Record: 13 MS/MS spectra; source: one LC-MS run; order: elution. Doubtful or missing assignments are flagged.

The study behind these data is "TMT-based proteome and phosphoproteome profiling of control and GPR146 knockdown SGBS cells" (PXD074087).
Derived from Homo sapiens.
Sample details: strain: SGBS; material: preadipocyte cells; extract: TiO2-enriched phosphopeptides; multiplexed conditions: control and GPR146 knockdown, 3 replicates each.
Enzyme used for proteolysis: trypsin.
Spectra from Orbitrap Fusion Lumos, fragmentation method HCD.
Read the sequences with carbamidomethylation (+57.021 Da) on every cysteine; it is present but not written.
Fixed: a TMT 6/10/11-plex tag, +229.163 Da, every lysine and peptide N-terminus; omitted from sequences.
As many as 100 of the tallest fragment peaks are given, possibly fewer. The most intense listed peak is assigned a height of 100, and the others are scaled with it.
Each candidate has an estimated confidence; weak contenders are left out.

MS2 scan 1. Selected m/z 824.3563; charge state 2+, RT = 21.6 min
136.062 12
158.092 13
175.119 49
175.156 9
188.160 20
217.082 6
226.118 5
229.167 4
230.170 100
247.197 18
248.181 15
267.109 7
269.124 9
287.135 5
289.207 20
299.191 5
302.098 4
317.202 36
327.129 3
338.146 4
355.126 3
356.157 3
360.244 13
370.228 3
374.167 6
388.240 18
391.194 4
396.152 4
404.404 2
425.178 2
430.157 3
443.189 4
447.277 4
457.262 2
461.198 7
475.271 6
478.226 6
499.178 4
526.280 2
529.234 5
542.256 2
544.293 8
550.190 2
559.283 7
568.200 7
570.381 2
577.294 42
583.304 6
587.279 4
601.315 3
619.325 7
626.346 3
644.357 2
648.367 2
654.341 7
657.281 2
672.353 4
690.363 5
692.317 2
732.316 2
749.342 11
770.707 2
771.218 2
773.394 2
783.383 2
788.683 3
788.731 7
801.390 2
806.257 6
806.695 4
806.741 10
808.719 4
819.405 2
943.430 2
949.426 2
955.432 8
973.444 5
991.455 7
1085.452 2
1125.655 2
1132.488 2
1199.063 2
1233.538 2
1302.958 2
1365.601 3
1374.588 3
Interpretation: SASS(+79.97)GAEGDVSSER
Reliability: near certain, 98%
Chemical formula: C58[13C]4H104N18[15N]O31P
Calculated mass: 1646.6988 Da
Explained intensity: 59%
Bonds covered: 10 of 13
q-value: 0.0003
Assigned peaks:
m/z 158.092: y1-NH3
m/z 175.119: y1
m/z 217.082: int SE
m/z 230.170: intact tag
m/z 287.135: y2-NH3
m/z 289.207: a1
m/z 302.098: int EGD
m/z 317.202: b1
m/z 360.244: a2
m/z 370.228: b2-H2O
m/z 374.167: y3-NH3
m/z 388.240: b2
m/z 391.194: y3
m/z 447.277: a3
m/z 457.262: b3-H2O
m/z 461.198: y4-NH3
m/z 475.271: b3
m/z 478.226: y4
m/z 544.293: b4-H3PO4
m/z 559.283: y5-H2O
m/z 577.294: y5
m/z 601.315: b5-H3PO4
m/z 672.353: b6-H3PO4
m/z 692.317: y6
m/z 732.316: y7-NH3
m/z 749.342: y7
m/z 801.390: b7-H3PO4
m/z 949.426: y9
m/z 973.444: b9-H3PO4
m/z 1233.538: y13-H3PO4

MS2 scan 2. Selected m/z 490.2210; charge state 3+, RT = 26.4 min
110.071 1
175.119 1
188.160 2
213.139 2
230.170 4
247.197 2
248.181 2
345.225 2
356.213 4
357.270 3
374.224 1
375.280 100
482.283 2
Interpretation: GSPAT(+79.97)S(+79.97)PHLGR
Reliability: likely, 70%
Other contenders: GS(+79.97)PATS(+79.97)PHLGR, long shot, 15%
Assigned peaks (first sequence):
m/z 110.071: imm. H
m/z 175.119: y1
m/z 230.170: intact tag
m/z 345.225: y3
m/z 356.213: b2-H2O
m/z 374.224: b2
m/z 482.283: y4

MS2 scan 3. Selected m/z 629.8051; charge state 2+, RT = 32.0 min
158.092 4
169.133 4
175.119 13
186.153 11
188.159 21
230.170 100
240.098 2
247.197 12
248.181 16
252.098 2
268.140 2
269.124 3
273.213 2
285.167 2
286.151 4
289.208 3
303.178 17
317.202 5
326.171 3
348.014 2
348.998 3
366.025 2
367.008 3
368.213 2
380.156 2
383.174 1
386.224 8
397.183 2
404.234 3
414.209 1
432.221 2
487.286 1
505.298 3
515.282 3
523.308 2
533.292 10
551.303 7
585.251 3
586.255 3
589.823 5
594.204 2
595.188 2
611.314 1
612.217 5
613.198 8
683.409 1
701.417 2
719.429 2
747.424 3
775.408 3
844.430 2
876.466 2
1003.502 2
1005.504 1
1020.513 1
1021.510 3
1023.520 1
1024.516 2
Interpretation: SS(+79.97)FPVEQR
Reliability: near certain, 98%
Chemical formula: C49[13C]4H85N13[15N]O19P
Calculated mass: 1257.5958 Da
Explained intensity: 53%
Bonds covered: 5 of 7
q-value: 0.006
Assigned peaks:
m/z 158.092: y1-NH3
m/z 175.119: y1
m/z 230.170: intact tag
m/z 285.167: y2-H2O
m/z 286.151: y2-NH3
m/z 289.208: a1
m/z 303.178: y2
m/z 317.202: b1
m/z 326.171: int PVE
m/z 386.224: b2-H3PO4
m/z 414.209: y3-H2O
m/z 432.221: y3
m/z 533.292: b3-H3PO4
m/z 611.314: y5-NH3
m/z 775.408: y6
m/z 844.430: y7-H3PO4

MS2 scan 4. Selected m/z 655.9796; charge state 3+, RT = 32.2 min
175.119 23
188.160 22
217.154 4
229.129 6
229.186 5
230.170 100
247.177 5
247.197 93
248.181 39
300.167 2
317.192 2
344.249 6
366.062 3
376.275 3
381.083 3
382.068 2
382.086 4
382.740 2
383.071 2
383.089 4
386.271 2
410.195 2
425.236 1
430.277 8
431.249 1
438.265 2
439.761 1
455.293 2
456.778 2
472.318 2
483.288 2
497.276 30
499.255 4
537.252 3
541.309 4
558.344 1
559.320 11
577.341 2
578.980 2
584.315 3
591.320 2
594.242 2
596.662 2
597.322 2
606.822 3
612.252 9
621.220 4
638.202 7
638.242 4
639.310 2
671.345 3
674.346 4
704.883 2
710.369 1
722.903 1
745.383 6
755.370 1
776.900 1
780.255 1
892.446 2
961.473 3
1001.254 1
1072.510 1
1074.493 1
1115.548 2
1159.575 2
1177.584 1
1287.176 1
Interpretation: RS(+79.97)RPTS(+79.97)FADELAAR
Reliability: likely, 80%
Other contenders: RS(+79.97)RPT(+79.97)SFADELAAR, long shot, 20%
Assigned peaks (first sequence):
m/z 175.119: y1
m/z 229.129: y2-NH3
m/z 230.170: intact tag
m/z 300.167: y3-NH3
m/z 317.192: y3
m/z 386.271: b1
m/z 430.277: y4
m/z 455.293: b2-H3PO4
m/z 541.309: y5-H2O
m/z 559.320: y5
m/z 674.346: y6
m/z 745.383: y7
m/z 892.446: y8
m/z 961.473: y9-H3PO4
m/z 1159.575: y11-H3PO4

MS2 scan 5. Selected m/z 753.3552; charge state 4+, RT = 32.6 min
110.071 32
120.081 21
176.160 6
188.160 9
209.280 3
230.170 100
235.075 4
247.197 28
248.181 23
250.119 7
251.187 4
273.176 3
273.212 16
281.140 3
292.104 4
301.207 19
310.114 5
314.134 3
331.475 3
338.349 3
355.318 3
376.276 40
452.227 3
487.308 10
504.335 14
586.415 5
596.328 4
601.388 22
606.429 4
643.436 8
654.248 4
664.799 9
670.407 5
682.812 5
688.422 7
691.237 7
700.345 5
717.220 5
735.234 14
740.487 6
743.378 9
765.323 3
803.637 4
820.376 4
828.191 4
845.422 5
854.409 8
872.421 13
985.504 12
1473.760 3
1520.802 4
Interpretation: APSEEELHGDQTDFGQGS(+79.97)QSPQK
Reliability: toss-up, 40%
Other contenders: APSEEELHGDQTDFGQGSQS(+79.97)PQK, long shot, 30%; APSEEELHGDQT(+79.97)DFGQGSQSPQK, long shot, 15%
Assigned peaks (first sequence):
m/z 110.071: imm. H
m/z 120.081: imm. F
m/z 230.170: intact tag
m/z 273.212: a1
m/z 301.207: b1
m/z 310.114: int HGD
m/z 314.134: int PSE
m/z 376.276: y1
m/z 487.308: y2-NH3
m/z 504.335: y2
m/z 596.328: b4-H2O
m/z 601.388: y3
m/z 670.407: y4-H2O
m/z 688.422: y4
m/z 743.378: b5
m/z 854.409: b6-H2O
m/z 872.421: b6
m/z 985.504: b7

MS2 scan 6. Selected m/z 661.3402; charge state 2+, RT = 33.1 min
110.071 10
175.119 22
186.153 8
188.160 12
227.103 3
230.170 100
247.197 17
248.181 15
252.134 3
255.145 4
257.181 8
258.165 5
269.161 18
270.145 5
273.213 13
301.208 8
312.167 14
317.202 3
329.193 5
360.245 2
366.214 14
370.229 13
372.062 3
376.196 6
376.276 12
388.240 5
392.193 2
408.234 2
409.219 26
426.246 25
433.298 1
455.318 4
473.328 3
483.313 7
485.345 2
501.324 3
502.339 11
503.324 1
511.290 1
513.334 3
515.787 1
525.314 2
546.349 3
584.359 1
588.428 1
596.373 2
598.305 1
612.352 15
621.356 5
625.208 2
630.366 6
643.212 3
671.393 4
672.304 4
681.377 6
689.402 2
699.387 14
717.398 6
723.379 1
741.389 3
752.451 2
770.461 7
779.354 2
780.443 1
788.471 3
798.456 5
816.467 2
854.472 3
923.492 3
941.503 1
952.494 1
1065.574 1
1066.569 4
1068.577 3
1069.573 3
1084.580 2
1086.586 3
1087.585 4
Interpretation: AS(+79.97)LESVPPGR
Reliability: likely, 80%
Other contenders: ASLES(+79.97)VPPGR, long shot, 20%
Assigned peaks (first sequence):
m/z 175.119: y1
m/z 230.170: intact tag
m/z 252.134: int PPG
m/z 273.213: a1
m/z 301.208: b1
m/z 312.167: y3-NH3
m/z 329.193: y3
m/z 370.229: b2-H3PO4
m/z 408.234: y4-H2O
m/z 409.219: y4-NH3
m/z 426.246: y4
m/z 483.313: b3-H3PO4
m/z 525.314: y5
m/z 612.352: y6
m/z 699.387: b5-H3PO4
m/z 723.379: y7-H2O
m/z 741.389: y7
m/z 779.354: b5-H2O
m/z 798.456: b6-H3PO4
m/z 854.472: y8
m/z 923.492: y9-H3PO4

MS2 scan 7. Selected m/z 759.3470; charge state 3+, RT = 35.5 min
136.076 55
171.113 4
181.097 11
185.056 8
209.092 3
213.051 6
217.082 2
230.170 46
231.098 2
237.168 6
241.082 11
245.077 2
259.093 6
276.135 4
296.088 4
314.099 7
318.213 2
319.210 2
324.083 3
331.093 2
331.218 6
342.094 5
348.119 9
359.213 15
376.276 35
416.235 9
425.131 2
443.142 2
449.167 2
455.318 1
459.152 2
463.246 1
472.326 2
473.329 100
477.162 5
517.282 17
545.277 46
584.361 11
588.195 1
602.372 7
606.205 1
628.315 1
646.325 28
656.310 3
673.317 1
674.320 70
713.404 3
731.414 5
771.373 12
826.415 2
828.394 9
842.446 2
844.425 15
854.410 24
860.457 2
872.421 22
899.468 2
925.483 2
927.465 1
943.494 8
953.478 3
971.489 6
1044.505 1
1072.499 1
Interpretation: EGEEPTVYS(+79.97)DEEEPK
Reliability: likely, 75%
Other contenders: EGEEPTVY(+79.97)SDEEEPK, long shot, 25%
Assigned peaks (first sequence):
m/z 136.076: imm. Y
m/z 217.082: int DE-CO
m/z 230.170: intact tag
m/z 231.098: int EE-CO
m/z 237.168: y2++
m/z 241.082: int EE-H2O
m/z 245.077: int DE
m/z 259.093: int EE
m/z 331.218: a1
m/z 359.213: b1
m/z 376.276: y1
m/z 416.235: b2
m/z 455.318: y2-H2O
m/z 473.329: y2
m/z 517.282: a3
m/z 545.277: b3
m/z 584.361: y3-H2O
m/z 602.372: y3
m/z 646.325: a4
m/z 656.310: b4-H2O
m/z 674.320: b4
m/z 713.404: y4-H2O
m/z 731.414: y4
m/z 771.373: b5
m/z 842.446: y5-H2O
m/z 844.425: a6
m/z 854.410: b6-H2O
m/z 860.457: y5
m/z 872.421: b6
m/z 943.494: a7
m/z 953.478: b7-H2O
m/z 971.489: b7
m/z 1044.505: y7-H3PO4

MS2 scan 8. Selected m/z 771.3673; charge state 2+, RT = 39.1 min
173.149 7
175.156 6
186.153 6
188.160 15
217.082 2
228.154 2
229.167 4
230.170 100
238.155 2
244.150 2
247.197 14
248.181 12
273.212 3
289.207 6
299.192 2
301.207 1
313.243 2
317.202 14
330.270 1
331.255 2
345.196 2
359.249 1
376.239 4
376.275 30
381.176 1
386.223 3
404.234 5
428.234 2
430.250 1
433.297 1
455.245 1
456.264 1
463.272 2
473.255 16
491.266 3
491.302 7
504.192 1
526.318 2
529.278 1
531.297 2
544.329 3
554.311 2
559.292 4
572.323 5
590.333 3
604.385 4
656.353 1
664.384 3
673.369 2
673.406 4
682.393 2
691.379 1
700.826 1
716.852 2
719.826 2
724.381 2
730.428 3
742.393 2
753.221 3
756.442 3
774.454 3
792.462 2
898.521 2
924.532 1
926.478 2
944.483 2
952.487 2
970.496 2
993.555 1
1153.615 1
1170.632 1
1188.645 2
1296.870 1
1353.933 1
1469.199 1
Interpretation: SSSVT(+79.97)S(+79.97)IDK
Reliability: likely, 75%
Other contenders: SSS(+79.97)VTS(+79.97)IDK, long shot, 25%
Assigned peaks (first sequence):
m/z 230.170: intact tag
m/z 289.207: a1
m/z 317.202: b1
m/z 359.249: y1-NH3
m/z 376.239: a2
m/z 376.275: y1
m/z 386.223: b2-H2O
m/z 404.234: b2
m/z 463.272: a3
m/z 473.255: b3-H2O
m/z 491.266: b3
m/z 491.302: y2
m/z 572.323: b4-H2O
m/z 590.333: b4
m/z 604.385: y3
m/z 673.369: b5-H3PO4
m/z 673.406: y4-H3PO4

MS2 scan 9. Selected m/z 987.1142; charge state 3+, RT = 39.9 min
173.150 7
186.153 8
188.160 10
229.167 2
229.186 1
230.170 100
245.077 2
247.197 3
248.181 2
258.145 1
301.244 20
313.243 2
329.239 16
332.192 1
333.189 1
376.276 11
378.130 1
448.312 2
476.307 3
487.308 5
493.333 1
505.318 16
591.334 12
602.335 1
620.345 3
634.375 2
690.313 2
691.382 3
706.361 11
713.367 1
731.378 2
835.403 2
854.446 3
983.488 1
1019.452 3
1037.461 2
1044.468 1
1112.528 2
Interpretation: VFDDES(+79.97)DEKEDEEYADEK
Reliability: near certain, 99%
Chemical formula: C115[13C]12H191N23[15N]3O52P
Calculated mass: 2958.3152 Da
Explained intensity: 82%
Bonds covered: 12 of 17
Assigned peaks:
m/z 230.170: intact tag
m/z 245.077: int DE
m/z 301.244: a1
m/z 329.239: b1
m/z 376.276: y1
m/z 378.130: int FDD
m/z 448.312: a2
m/z 476.307: b2
m/z 487.308: y2-H2O
m/z 505.318: y2
m/z 591.334: b3
m/z 602.335: y3-H2O
m/z 620.345: y3
m/z 691.382: y4
m/z 706.361: b4
m/z 731.378: int DEKE
m/z 835.403: b5
m/z 854.446: y5
m/z 983.488: y6
m/z 1019.452: b7-H3PO4
m/z 1112.528: y7

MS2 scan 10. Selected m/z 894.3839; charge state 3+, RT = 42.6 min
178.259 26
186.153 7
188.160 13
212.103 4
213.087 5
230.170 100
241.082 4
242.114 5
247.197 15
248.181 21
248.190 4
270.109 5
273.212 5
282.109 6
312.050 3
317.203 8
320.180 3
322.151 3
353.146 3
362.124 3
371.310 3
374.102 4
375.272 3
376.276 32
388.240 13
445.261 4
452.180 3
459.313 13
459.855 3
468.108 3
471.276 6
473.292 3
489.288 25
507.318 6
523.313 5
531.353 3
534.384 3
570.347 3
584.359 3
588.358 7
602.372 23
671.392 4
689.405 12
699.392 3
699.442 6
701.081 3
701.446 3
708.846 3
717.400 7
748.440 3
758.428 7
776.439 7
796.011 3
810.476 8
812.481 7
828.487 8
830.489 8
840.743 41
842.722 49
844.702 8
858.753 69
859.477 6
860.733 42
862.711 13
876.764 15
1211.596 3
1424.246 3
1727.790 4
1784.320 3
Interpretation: SATLSST(+79.97)ES(+79.97)TASEM(+15.99)QEEMK
Reliability: long shot, 20%
Other contenders: SATLSST(+79.97)ESTAS(+79.97)EM(+15.99)QEEMK, long shot, 15%; SATLSST(+79.97)ES(+79.97)TASEMQEEM(+15.99)K, long shot, 15%; SATLSSTES(+79.97)TAS(+79.97)EM(+15.99)QEEMK, long shot, 15%
Assigned peaks (first sequence):
m/z 230.170: intact tag
m/z 317.203: b1
m/z 376.276: y1
m/z 388.240: b2
m/z 471.276: b3-H2O
m/z 489.288: b3
m/z 507.318: y2
m/z 584.359: b4-H2O
m/z 602.372: b4
m/z 671.392: b5-H2O
m/z 689.405: b5
m/z 748.440: a6
m/z 758.428: b6-H2O
m/z 776.439: b6
m/z 859.477: b7-H3PO4

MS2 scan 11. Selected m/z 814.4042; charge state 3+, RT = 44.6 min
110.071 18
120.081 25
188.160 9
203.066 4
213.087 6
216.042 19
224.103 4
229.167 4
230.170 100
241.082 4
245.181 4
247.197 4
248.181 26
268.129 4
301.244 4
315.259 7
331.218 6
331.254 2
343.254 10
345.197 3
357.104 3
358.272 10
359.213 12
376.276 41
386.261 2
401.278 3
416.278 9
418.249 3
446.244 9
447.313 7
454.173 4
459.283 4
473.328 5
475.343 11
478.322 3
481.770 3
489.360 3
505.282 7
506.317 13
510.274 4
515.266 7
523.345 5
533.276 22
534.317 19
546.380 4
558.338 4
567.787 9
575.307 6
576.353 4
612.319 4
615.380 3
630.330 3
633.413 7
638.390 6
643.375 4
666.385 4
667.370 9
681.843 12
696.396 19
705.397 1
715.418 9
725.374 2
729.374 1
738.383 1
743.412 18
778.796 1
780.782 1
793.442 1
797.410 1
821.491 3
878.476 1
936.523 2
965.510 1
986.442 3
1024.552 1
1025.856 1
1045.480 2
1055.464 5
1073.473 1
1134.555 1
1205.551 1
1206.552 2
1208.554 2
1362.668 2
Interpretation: ESSPLY(+79.97)SPTFSDSTSAVK
Reliability: very likely, 95%
Chemical formula: C99[13C]8H168N21[15N]2O39P
Calculated mass: 2440.1816 Da
Explained intensity: 52%
Bonds covered: 13 of 17
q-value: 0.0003
Assigned peaks:
m/z 120.081: imm. F
m/z 216.042: imm. Y(ph)
m/z 230.170: intact tag
m/z 331.218: a1
m/z 359.213: b1
m/z 376.276: y1
m/z 418.249: a2
m/z 446.244: b2
m/z 454.173: int PLY(+79.97)
m/z 475.343: y2
m/z 505.282: a3
m/z 515.266: b3-H2O
m/z 533.276: b3
m/z 546.380: y3
m/z 612.319: b4-H2O
m/z 630.330: b4
m/z 633.413: y4
m/z 715.418: a5
m/z 743.412: b5
m/z 821.491: y6
m/z 936.523: y7
m/z 986.442: b6
m/z 1045.480: a7
m/z 1055.464: b7-H2O
m/z 1073.473: b7

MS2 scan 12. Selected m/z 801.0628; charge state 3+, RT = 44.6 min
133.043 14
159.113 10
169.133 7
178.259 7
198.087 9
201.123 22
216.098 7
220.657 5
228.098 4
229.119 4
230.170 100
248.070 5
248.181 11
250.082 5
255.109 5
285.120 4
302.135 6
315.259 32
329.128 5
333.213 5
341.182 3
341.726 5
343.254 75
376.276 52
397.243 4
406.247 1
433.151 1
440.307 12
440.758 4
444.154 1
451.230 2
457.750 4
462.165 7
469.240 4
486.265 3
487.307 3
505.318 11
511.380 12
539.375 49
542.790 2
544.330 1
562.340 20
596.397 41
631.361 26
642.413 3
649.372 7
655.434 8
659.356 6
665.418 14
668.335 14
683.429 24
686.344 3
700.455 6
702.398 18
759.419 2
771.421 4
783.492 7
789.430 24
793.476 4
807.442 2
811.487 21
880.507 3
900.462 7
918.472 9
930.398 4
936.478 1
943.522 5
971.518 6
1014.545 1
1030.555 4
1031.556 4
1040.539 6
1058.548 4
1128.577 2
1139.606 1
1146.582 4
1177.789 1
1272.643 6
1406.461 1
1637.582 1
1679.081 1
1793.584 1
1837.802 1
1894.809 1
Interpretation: LPVGSQCSVDLESAS(+79.97)GEK
Reliability: likely, 70%
Other contenders: LPVGSQCSVDLES(+79.97)ASGEK, long shot, 25%
Assigned peaks (first sequence):
m/z 133.043: imm. C(cam)
m/z 198.087: int SQ-H2O
m/z 201.123: int DL-CO
m/z 216.098: int SQ
m/z 229.119: int DL
m/z 230.170: intact tag
m/z 248.070: int CS
m/z 302.135: int SVD
m/z 315.259: a1
m/z 341.182: int PVGS
m/z 343.254: b1
m/z 376.276: y1
m/z 433.151: int GSQC
m/z 440.307: b2
m/z 462.165: int CSVD
m/z 469.240: int PVGSQ
m/z 487.307: y2-H2O
m/z 505.318: y2
m/z 511.380: a3
m/z 539.375: b3
m/z 544.330: y3-H2O
m/z 562.340: y3
m/z 596.397: b4
m/z 631.361: y4-H3PO4
m/z 655.434: a5
m/z 665.418: b5-H2O
m/z 683.429: b5
m/z 702.398: y5-H3PO4
m/z 783.492: a6
m/z 789.430: y6-H3PO4
m/z 793.476: b6-H2O
m/z 811.487: b6
m/z 918.472: y7-H3PO4
m/z 943.522: a7
m/z 971.518: b7
m/z 1030.555: a8
m/z 1031.556: y8-H3PO4
m/z 1040.539: b8-H2O
m/z 1058.548: b8
m/z 1139.606: b9-H2O
m/z 1146.582: y9-H3PO4
m/z 1272.643: b10

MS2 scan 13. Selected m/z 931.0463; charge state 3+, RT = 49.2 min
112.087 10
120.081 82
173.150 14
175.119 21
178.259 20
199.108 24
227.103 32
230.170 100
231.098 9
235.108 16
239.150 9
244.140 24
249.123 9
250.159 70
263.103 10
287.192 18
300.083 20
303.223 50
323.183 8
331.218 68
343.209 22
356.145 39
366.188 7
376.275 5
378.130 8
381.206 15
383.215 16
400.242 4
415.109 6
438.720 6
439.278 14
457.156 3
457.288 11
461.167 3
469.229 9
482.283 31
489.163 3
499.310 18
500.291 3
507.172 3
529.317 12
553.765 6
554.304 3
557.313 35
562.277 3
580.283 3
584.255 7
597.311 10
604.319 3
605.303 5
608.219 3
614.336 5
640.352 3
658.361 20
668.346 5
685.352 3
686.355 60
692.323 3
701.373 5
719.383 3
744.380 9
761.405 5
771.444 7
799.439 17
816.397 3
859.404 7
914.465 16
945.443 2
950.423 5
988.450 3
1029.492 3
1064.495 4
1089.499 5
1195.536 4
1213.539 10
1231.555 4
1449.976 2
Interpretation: TPEELDDS(+79.97)DFETEDFDVRS(+79.97)R
Reliability: very likely, 90%
Other contenders: TPEELDDSDFET(+79.97)EDFDVRS(+79.97)R, long shot, 5%
Chemical formula: C108[13C]4H170N27[15N]O51P2
Calculated mass: 2790.1150 Da
Explained intensity: 72%
Bonds covered: 7 of 19
Assigned peaks (first sequence):
m/z 112.087: imm. R-NH3
m/z 120.081: imm. F
m/z 175.119: y1
m/z 199.108: int PE-CO
m/z 227.103: int PE
m/z 230.170: intact tag
m/z 231.098: int ET
m/z 235.108: int DF-CO
m/z 244.140: y2-H3PO4
m/z 250.159: y4-H3PO4++
m/z 263.103: int DF
m/z 303.223: a1
m/z 331.218: b1
m/z 356.145: int PEE
m/z 378.130: int DFD
m/z 381.206: y6-H3PO4++
m/z 400.242: y3-H3PO4
m/z 438.720: y7-H3PO4++
m/z 469.229: int PEEL
m/z 499.310: y4-H3PO4
m/z 507.172: int EDFD
m/z 529.317: a3
m/z 553.765: y9-H3PO4++
m/z 557.313: b3
m/z 584.255: int PEELD
m/z 614.336: y5-H3PO4
m/z 658.361: a4
m/z 668.346: b4-H2O
m/z 686.355: b4
m/z 761.405: y6-H3PO4
m/z 771.444: a5
m/z 799.439: b5
m/z 914.465: b6
m/z 1029.492: b7
m/z 1213.539: b9-H3PO4